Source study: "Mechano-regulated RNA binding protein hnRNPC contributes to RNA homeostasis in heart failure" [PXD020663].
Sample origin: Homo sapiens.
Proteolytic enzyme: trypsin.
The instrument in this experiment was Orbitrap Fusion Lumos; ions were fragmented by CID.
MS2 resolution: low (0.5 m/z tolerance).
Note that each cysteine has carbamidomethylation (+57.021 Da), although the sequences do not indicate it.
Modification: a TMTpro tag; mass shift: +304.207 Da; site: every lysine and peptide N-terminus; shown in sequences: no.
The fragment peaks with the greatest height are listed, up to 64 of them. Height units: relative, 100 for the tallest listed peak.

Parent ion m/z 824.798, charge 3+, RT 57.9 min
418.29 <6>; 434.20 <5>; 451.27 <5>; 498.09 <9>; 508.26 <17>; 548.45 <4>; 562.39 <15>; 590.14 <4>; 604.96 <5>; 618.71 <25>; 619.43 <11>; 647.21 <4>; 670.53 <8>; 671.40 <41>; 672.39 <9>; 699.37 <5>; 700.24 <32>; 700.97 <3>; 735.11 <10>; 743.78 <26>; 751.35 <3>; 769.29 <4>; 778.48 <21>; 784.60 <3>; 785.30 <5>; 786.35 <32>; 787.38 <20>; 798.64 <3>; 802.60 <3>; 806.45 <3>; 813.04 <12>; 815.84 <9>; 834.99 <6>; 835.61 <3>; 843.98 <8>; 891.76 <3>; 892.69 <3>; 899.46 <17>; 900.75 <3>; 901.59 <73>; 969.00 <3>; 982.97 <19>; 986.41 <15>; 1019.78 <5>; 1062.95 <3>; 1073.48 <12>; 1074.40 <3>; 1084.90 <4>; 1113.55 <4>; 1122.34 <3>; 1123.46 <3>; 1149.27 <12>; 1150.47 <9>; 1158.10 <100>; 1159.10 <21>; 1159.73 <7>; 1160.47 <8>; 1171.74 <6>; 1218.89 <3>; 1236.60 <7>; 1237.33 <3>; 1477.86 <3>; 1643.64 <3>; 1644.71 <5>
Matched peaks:
451.27,y_1
498.09,b_3 2+
508.26,y_2
562.39,b_4 2+
618.71,y_8 2+
671.40,y_3
672.39,y_3 isotope
700.24,b_6 2+
735.11,b_7-H2O 2+
743.78,b_7 2+
769.29,y_4-NH3
778.48,b_8-H2O 2+
786.35,y_4
834.99,b_9-H2O 2+
843.98,b_9 2+
899.46,y_5
901.59,b_10 2+
982.97,b_11 2+
986.41,y_6
1073.48,y_7
1074.40,y_7 isotope
1123.46,b_4
1477.86,y_10
Best candidate: EKEQIYSSLDYGK [confident]
Formula: C93[13C]21H181N19[15N]6O34
Explained intensity: 55%
Backbone bonds with an ion: 10 of 12
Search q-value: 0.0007
Species: Homo sapiens
Observed mass: 2471.372 Da